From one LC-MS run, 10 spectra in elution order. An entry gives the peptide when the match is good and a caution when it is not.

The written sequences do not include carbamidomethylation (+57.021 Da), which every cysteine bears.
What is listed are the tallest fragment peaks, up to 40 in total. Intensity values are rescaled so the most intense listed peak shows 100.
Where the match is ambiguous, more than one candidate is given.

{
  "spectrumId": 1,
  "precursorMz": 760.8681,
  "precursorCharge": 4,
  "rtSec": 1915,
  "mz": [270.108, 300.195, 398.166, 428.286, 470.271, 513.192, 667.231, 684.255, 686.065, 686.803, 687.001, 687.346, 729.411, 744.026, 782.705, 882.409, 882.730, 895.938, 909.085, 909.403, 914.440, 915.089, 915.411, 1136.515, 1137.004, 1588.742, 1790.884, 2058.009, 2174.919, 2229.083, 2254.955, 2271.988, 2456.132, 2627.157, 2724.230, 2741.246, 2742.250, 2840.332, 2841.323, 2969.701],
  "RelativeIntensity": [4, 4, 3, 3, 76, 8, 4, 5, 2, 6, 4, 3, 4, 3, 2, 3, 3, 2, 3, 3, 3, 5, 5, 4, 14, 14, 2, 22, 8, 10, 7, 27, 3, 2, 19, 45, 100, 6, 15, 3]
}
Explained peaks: 470.271 (y4); 2058.009 (y18); 2229.083 (y20 +GN); 2741.246 (y25); 914.440 (y25^3); 2840.332 (y26 +V); 300.195 (b3 +TVV); 2456.132 (b23); 2627.157 (y24-NH3); 2724.230 (y25-NH3); 270.108 (int(PGD)); 398.166 (int(PGDQ)); 513.192 (int(PGDQD)); 2742.250 (y25 13C); 2841.323 (y26 13C)
Proposed peptide: TVVPGDQDGNPGNHENQQLGLERDPPTR
P(correct): 0.60

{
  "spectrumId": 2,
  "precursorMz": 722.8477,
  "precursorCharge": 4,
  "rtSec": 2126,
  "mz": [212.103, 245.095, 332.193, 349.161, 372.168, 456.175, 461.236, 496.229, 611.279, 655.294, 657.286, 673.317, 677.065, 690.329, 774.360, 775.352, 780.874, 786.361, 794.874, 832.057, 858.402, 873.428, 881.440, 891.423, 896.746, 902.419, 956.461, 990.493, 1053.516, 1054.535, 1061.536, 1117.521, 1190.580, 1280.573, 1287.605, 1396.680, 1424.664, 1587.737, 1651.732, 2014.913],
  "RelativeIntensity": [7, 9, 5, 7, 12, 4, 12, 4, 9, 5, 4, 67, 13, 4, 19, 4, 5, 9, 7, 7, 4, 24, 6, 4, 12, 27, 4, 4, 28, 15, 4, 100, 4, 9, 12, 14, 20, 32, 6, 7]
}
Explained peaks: 332.193 (y3 +NAK); 461.236 (y4 +E); 673.317 (y6 +PD); 774.360 (y7 +T); 873.428 (y8 +V); 1117.521 (y10 +PM[+15.9949]); 1280.573 (y11 +Y); 1651.732 (y14 +YAH); 655.294 (y6-H2O); 956.461 (y9-CH4SO); 1053.516 (y10-CH4SO); 1587.737 (y14-CH4SO); 212.103 (int(PN)); 245.095 (int(PM[+15.9949])); 349.161 (int(PNH)); 372.168 (int(YAH)); 456.175 (int(PDEN)); 496.229 (int(PNHF)); 657.286 (int(PM[+15.9949]VTPD))
Proposed peptide: ALPNHFKENSVYAHYPM[+15.9949]VTPDENAK
P(correct): 0.90
Mods: oxidation on M17
Share of listed intensity explained: 65%
Species: Sordaria macrospora

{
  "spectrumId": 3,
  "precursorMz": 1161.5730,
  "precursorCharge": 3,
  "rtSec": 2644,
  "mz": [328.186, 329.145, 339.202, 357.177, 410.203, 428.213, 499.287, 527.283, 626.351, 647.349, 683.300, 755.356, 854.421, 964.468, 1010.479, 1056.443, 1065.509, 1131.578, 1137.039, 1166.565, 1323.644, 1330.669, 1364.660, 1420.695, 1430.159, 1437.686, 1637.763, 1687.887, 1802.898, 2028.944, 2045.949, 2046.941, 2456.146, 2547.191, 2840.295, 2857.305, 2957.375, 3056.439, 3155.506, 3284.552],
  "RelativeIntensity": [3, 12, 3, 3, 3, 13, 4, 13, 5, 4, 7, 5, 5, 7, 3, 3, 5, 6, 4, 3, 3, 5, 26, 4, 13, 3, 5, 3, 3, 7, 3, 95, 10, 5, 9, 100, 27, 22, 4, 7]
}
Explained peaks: 1131.578 (y11); 1330.669 (y13 +QA); 2045.949 (y19); 2857.305 (y27); 329.145 (b3 +AQE); 428.213 (b4 +V); 527.283 (b5 +V); 626.351 (b6 +V); 2028.944 (y19-NH3); 2840.295 (y27-NH3); 410.203 (b4-H2O); 1420.695 (b14-NH3); 499.287 (a5); 328.186 (int(EVV)); 357.177 (int(QEV))
Proposed peptide: AQEVVVPDVSQVEGEDDKEVQAGPSSSGQEVKR
P(correct): 0.60

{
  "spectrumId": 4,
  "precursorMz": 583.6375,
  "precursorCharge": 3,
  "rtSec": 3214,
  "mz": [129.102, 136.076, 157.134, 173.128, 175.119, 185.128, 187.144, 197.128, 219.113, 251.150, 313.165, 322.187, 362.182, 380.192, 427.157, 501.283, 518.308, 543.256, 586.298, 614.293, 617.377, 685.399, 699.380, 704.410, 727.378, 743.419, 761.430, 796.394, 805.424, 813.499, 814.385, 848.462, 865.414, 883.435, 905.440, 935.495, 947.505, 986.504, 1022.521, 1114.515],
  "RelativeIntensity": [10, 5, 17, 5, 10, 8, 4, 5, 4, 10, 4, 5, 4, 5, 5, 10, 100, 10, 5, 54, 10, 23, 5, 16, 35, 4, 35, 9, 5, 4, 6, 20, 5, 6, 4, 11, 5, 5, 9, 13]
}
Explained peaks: 175.119 (y1 +R); 322.187 (y2 +F); 518.308 (y4 +PV); 617.377 (y5 +V); 704.410 (y6 +S); 761.430 (y7 +G); 848.462 (y8 +S); 935.495 (y9 +S); 1022.521 (y10 +S); 251.150 (b2 +HL); 380.192 (b3 +E); 543.256 (b4 +Y); 614.293 (b5 +A); 727.378 (b6 +L); 501.283 (y4-NH3); 743.419 (y7-H2O); 362.182 (b3-H2O); 796.394 (b7-H2O); 883.435 (b8-H2O); 1114.515 (b11-H2O); 586.298 (a5); 699.380 (a6); 157.134 (int(AL-CO)); 185.128 (int(AL)); 197.128 (int(VP)); 136.076 (imm Y)
Proposed peptide: HLEYALSSSGSVPVFR
P(correct): 0.99
Mods: none
Share of listed intensity explained: 83%
Species: Sordaria macrospora

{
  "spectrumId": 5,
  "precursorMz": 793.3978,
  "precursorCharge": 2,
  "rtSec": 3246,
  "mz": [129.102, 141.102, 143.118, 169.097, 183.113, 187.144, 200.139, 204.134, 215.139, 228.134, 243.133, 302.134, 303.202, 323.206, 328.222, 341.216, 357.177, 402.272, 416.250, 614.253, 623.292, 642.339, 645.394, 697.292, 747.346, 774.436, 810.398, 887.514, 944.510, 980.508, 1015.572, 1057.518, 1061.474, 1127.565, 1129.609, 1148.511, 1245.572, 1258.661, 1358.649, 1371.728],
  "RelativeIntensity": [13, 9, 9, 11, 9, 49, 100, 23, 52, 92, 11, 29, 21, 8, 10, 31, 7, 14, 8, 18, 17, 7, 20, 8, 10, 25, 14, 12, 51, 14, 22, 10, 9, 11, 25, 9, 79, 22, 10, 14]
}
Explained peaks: 302.134 (y3 +PAD); 747.346 (y7); 1061.474 (y9 +WQ); 1148.511 (y10 +S); 1245.572 (y11 +P); 623.292 (y11^2); 1358.649 (y12 +L); 228.134 (b2 +NI); 341.216 (b3 +L); 323.206 (b3-H2O); 200.139 (a2); 141.102 (int(PA-CO)); 169.097 (int(PA)); 614.253 (int(PSWQD))
Proposed peptide: NILPSWQDTTKPAD
P(correct): 0.90
Mods: none
Share of listed intensity explained: 47%
Species: Sordaria macrospora
Probably co-isolated: TIIENAGLEGSVVVGK (2+, m/z 793.44): 204.134 (y2); 215.139 (b2); 303.202 (y3); 328.222 (b3); 642.339 (b6); 645.394 (y7); 774.436 (y8); 887.514 (y9); 1015.572 (y11); 1129.609 (y12); 1258.661 (y13)

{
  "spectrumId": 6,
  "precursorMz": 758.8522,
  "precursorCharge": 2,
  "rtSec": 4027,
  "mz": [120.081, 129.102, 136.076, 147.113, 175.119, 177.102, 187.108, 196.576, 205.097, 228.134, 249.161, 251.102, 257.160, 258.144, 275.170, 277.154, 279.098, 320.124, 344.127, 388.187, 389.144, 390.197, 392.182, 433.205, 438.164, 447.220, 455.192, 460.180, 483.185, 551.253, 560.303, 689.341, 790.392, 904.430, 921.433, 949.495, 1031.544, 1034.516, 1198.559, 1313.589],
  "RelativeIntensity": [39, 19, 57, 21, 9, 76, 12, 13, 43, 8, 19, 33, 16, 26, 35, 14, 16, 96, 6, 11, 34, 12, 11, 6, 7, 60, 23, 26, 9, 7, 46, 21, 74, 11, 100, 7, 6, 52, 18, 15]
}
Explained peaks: 147.113 (y1 +K); 275.170 (y2 +Q); 390.197 (y3 +D); 447.220 (y4 +G); 560.303 (y5 +I); 689.341 (y6 +E); 790.392 (y7 +T); 921.433 (y8 +M); 1034.516 (y9 +L); 205.097 (b2 +GF); 320.124 (b3 +D); 483.185 (b4 +Y); 129.102 (y1-H2O); 257.160 (y2-H2O); 258.144 (y2-NH3); 177.102 (a2); 455.192 (a4); 249.161 (int(YL-CO)); 251.102 (int(DY-CO)); 277.154 (int(YL)); 279.098 (int(DY)); 392.182 (int(DYL)); 120.081 (imm F); 136.076 (imm Y)
Proposed peptide: GFDYLMTEIGDQK
P(correct): 0.99
Mods: none
Share of listed intensity explained: 82%
Species: Sordaria macrospora

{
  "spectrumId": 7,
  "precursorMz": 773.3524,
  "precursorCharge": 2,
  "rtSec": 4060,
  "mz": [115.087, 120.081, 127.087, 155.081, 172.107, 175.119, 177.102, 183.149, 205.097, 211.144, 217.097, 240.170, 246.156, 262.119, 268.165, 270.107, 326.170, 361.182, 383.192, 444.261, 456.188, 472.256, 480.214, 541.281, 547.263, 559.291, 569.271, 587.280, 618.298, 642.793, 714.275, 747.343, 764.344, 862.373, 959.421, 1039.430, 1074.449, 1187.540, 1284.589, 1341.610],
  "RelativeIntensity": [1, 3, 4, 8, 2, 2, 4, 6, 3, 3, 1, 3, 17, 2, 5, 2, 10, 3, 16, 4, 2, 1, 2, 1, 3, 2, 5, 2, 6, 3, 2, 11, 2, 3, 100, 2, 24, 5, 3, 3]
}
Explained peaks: 175.119 (y1 +R); 246.156 (y2 +A); 361.182 (y3 +D); 547.263 (y4 +W); 618.298 (y5 +A); 747.343 (y6 +E); 862.373 (y7 +D); 959.421 (y8 +P); 480.214 (y8^2); 1074.449 (y9 +D); 1187.540 (y10 +L); 1284.589 (y11 +P); 642.793 (y11^2); 1341.610 (y12 +G); 205.097 (b2 +GF); 262.119 (b3 +G); 472.256 (b5 +PL); 587.280 (b6 +D); 569.271 (b6-H2O); 177.102 (a2); 444.261 (a5); 559.291 (a6); 764.344 (p-H2O^2); 127.087 (int(GP-CO)); 155.081 (int(GP)); 183.149 (int(PL-CO)); 211.144 (int(PL)); 268.165 (int(GPL)); 326.170 (int(PLD)); 383.192 (int(GPLD)); 714.275 (int(PDEAWD)); 120.081 (imm F)
Proposed peptide: GFGPLDPDEAWDAR
P(correct): 0.99
Mods: none
Share of listed intensity explained: 95%
Species: Sordaria macrospora

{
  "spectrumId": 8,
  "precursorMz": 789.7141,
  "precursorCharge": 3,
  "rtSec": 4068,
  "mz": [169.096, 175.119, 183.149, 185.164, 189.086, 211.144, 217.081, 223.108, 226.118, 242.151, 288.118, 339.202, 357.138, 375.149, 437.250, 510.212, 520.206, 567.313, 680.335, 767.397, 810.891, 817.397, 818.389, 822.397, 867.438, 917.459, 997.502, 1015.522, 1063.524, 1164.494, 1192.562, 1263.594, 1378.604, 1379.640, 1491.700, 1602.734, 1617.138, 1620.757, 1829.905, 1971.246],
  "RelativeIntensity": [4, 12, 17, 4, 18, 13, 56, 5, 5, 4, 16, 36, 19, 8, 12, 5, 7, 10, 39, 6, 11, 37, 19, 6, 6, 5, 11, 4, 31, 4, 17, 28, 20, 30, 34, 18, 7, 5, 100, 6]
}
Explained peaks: 175.119 (y1 +R); 437.250 (y3 +YV); 680.335 (y6 +GAD); 817.397 (y7 +H); 1063.524 (y9 +FV); 1192.562 (y10 +E); 1263.594 (y11 +A); 1491.700 (y13 +LD); 1829.905 (y16 +PIQ); 217.081 (b2 +SE); 288.118 (b3 +A); 375.149 (b4 +S); 1602.734 (y14-NH3); 357.138 (b4-H2O); 520.206 (b5-H2O); 189.086 (a2); 183.149 (int(PI-CO)); 211.144 (int(PI)); 242.151 (int(IQ)); 339.202 (int(PIQ)); 567.313 (int(PIQLD))
Proposed peptide: SEASYPIQLDAEFVHGADYVR
P(correct): 0.99
Mods: none
Share of listed intensity explained: 77%
Species: Sordaria macrospora

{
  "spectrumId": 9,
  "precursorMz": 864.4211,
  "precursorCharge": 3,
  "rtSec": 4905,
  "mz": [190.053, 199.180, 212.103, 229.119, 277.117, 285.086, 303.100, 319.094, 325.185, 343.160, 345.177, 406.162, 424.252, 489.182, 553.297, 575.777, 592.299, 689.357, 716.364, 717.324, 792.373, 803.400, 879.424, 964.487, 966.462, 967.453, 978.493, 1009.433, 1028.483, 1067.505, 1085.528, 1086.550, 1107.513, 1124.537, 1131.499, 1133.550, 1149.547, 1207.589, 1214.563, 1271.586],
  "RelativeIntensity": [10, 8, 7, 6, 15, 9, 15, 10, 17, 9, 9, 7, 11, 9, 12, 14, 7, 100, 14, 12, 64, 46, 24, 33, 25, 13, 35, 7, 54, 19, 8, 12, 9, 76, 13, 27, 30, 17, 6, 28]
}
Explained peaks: 592.299 (y6); 689.357 (y7 +P); 345.177 (y7^2); 803.400 (y8 +N); 966.462 (y9 +Y); 1067.505 (y10 +T); 1124.537 (y11 +G); 1271.586 (y12 +F); 212.103 (b2 +NP); 325.185 (b3 +L); 424.252 (b4 +V); 553.297 (b5 +E); 716.364 (b6 +Y); 879.424 (b7 +Y); 978.493 (b8 +V); 1107.513 (y11-NH3); 229.119 (int(VE)); 343.160 (int(VEN))
Proposed peptide: NPLVEYYVVENFGTYNPSTGATR
P(correct): 0.99
Mods: none
Share of listed intensity explained: 54%
Species: Sordaria macrospora

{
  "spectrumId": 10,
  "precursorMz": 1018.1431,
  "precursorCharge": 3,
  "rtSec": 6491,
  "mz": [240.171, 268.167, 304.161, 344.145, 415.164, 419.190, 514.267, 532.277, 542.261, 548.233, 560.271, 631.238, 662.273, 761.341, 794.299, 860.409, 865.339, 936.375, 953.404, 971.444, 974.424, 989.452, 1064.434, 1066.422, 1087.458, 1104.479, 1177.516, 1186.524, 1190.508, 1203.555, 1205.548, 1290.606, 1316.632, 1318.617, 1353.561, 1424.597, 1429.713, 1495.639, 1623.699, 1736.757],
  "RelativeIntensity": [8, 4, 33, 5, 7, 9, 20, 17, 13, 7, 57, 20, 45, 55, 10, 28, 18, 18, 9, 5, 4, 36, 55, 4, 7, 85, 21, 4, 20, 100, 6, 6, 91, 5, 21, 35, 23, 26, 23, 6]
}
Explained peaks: 304.161 (y2 +ER); 419.190 (y3 +D); 548.233 (y4 +E); 662.273 (y5 +N); 761.341 (y6 +V); 860.409 (y7 +V); 989.452 (y8 +E); 1104.479 (y9 +D); 1203.555 (y10 +V); 1316.632 (y11 +I); 1429.713 (y12 +I); 560.271 (b5); 974.424 (b9); 1190.508 (b11 +TD); 1353.561 (b12 +Y); 1424.597 (b13 +A); 1495.639 (b14 +A); 1623.699 (b15 +Q); 971.444 (y8-H2O); 1087.458 (y9-NH3); 1186.524 (y10-NH3); 542.261 (b5-H2O); 532.277 (a5); 268.167 (int(GPI)); 344.145 (int(VDE)); 415.164 (int(PGME)); 631.238 (int(PGMETD))
Proposed peptide: EYGPIPGMETDYAAQIIVDEVVNEDER
P(correct): 0.99
Mods: none
Share of listed intensity explained: 81%
Species: Sordaria macrospora

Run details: Sample species: Sordaria macrospora. Recorded for this sample: strain: R19027 (wild type); genotype: wild type; genome: PRJNA391581; material: mycelium; time: 7 days; medium: BMM liquid medium; method: trypsin digestion, pH 8. The enzyme used for digestion was trypsin.